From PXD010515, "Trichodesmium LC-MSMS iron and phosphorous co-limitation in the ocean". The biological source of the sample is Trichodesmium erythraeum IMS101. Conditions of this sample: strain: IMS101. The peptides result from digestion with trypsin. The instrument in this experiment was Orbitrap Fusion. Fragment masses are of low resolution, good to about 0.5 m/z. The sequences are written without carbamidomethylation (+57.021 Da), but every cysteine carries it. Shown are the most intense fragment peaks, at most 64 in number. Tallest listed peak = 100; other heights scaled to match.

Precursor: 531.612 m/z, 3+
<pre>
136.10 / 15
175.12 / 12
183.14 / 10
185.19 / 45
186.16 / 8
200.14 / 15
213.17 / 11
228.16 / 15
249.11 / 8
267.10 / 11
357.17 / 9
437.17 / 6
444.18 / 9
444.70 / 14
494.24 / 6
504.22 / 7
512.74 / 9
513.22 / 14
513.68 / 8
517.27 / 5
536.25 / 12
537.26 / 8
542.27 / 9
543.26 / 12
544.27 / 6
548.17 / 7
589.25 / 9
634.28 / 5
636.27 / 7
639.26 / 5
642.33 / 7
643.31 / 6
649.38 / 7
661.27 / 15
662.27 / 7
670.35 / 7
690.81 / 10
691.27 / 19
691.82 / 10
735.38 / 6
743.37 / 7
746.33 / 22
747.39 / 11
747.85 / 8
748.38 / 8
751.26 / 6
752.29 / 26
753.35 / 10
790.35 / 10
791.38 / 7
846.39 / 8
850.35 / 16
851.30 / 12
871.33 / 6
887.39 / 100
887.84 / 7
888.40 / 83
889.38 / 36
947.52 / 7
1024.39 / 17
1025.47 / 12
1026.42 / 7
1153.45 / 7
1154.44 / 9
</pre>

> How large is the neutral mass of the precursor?
Neutral mass = 3 × (m/z − 1.00728) = 1591.814 Da.

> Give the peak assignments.
mz,ion
175.12,y1 +R
548.17,y4 +NCV
661.27,y5 +L
790.35,y6 +E
887.39,y7 +P
444.70,y7(2+)
1024.39,y8 +H
513.22,y8(2+)
1153.45,y9 +E
634.28,y10(2+) +L
691.27,y11(2+) +N
747.85,y12(2+) +I
213.17,b2 +VI
185.19,a2
662.27,y5 M+1
1025.47,y8 M+1

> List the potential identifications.
VINLEHPELNCVR
Confidence in the match: almost certain, 99%

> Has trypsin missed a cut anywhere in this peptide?
Count: 0.

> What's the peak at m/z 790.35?
m/z 790.35 is assigned as y6, that is, the last 6 residues (ELNCVR), charge 1+.

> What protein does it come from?
Beta-ketoacyl synthase (Tery_3819, Q10Y11), residues 1766 to 1778.